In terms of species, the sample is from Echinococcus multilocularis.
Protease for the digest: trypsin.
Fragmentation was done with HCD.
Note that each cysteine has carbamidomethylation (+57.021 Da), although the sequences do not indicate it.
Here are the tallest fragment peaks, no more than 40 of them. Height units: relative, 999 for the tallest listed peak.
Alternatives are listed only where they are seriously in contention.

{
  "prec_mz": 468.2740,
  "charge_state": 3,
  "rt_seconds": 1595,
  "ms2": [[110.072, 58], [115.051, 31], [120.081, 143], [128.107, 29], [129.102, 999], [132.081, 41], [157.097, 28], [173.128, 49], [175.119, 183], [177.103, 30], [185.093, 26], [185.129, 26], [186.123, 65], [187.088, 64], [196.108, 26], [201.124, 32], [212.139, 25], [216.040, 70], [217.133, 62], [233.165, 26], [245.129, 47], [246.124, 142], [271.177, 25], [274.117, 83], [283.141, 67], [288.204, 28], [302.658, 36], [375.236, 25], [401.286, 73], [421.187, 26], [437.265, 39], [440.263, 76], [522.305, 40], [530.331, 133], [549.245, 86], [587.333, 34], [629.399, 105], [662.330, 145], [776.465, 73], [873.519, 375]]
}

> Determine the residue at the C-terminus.
Arginine, symbol R.

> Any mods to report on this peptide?
No, there is none to report.

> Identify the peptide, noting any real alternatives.
TKDGKPFVELLR
Confidence in the match: 98%

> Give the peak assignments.
immonium F (120.08) | y1+ (175.12) | b2-H2O+ (212.14) | y2-NH3+ (271.18) | y2+ (288.20) | y3+ (401.29) | y7++ (437.27) | y4+ (530.33) | y10++ (587.33) | y5+ (629.40) | y6+ (776.47) | y7+ (873.52)